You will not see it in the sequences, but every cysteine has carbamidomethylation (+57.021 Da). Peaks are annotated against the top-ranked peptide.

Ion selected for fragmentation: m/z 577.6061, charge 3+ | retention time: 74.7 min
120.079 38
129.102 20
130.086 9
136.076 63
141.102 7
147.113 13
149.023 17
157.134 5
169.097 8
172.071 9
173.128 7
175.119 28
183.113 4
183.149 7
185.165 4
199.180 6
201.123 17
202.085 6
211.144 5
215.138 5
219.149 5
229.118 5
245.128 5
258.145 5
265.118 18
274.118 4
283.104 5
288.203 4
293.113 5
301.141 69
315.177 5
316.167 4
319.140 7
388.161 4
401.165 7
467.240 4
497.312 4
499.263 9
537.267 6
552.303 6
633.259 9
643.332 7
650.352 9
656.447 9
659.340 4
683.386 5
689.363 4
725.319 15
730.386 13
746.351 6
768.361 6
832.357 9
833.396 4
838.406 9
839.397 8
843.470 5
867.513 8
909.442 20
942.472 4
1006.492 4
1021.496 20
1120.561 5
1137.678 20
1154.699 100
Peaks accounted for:
* 147.113 = y1 +K
* 552.303 = y4 +YLE
* 689.363 = y5 +H
* 1021.496 = y9
* 1120.561 = y10 +V
* 293.113 = b2 +YE
* 129.102 = y1-H2O
* 130.086 = y1-NH3
* 258.145 = y2-H2O
* 265.118 = a2
* 319.140 = internal GNF
* 388.161 = internal SHY
* 120.079 = imm(F)
* 136.076 = imm(Y)
Call: YEGNFVSGTSHYLEK (confidence 90%)
Modified residues: none
Precursor mass error: +1.0 ppm
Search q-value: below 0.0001

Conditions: Material from Schistosoma mansoni was analysed. The digestion used trypsin.